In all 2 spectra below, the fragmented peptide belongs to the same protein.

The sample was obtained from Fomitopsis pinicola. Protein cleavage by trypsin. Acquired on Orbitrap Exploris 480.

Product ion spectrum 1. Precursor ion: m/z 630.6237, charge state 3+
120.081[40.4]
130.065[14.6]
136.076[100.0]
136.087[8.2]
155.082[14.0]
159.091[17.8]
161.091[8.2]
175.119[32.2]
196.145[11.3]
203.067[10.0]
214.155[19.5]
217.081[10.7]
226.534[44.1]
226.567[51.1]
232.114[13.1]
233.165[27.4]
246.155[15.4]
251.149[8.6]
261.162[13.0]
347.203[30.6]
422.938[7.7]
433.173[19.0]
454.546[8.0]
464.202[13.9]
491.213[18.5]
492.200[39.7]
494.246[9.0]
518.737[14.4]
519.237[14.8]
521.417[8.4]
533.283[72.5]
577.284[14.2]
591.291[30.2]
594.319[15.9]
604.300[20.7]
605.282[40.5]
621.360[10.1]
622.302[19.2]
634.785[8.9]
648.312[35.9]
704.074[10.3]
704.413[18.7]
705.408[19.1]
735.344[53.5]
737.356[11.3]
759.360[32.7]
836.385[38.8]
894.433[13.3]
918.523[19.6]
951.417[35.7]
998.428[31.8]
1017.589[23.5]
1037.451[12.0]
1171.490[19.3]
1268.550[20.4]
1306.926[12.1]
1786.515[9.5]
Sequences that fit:
1. QGWHLPGYDTSDWTAR, probability 0.99
Fragment annotation:
m/z 175.119: y1+
m/z 246.155: y2+
m/z 347.203: y3+
m/z 533.283: y4+
m/z 648.312: y5+
m/z 735.344: y6+
m/z 836.385: y7+
m/z 951.417: y8+
m/z 1171.490: y10+
m/z 1268.550: y11+
m/z 634.785: y11++
m/z 622.302: b5+
m/z 491.213: b4-H2O+
m/z 492.200: b4-NH3+
m/z 604.300: b5-H2O+
m/z 605.282: b5-NH3+
m/z 759.360: b7-NH3+
m/z 1037.451: b9-NH3+
m/z 518.737: b9-H2O++
m/z 519.237: b9-NH3++
m/z 594.319: a5+
m/z 155.082: internal PG
m/z 203.067: internal SD
m/z 217.081: internal DT
m/z 251.149: internal HL
m/z 433.173: internal PGYD
m/z 136.076: immonium Y
m/z 159.091: immonium W

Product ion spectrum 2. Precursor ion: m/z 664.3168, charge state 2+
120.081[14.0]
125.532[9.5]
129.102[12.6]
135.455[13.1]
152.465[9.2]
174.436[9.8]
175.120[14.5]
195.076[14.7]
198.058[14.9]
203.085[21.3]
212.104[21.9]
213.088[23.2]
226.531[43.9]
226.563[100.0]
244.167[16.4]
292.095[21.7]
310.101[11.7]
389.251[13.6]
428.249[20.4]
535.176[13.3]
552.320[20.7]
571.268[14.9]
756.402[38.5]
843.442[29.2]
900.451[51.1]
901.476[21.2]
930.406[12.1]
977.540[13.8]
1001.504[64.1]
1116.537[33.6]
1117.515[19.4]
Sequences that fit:
1. NPDTGSGFYITR, probability 0.99
Fragment annotation:
m/z 175.120: y1+
m/z 389.251: y3+
m/z 552.320: y4+
m/z 756.402: y6+
m/z 843.442: y7+
m/z 900.451: y8+
m/z 1001.504: y9+
m/z 1116.537: y10+
m/z 212.104: b2+
m/z 195.076: b2-NH3+
m/z 310.101: b3-NH3+
m/z 213.088: internal PD
m/z 120.081: immonium F

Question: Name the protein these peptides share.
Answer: beta-galactosidase (FOMPIDRAFT_1152995, S8EYH2, Fomitopsis schrenkii).

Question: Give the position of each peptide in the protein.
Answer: NPDTGSGFYITR (431-442), QGWHLPGYDTSDWTAR (874-889).

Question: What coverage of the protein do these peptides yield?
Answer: Coverage: 28 of 1015 residues, 3%.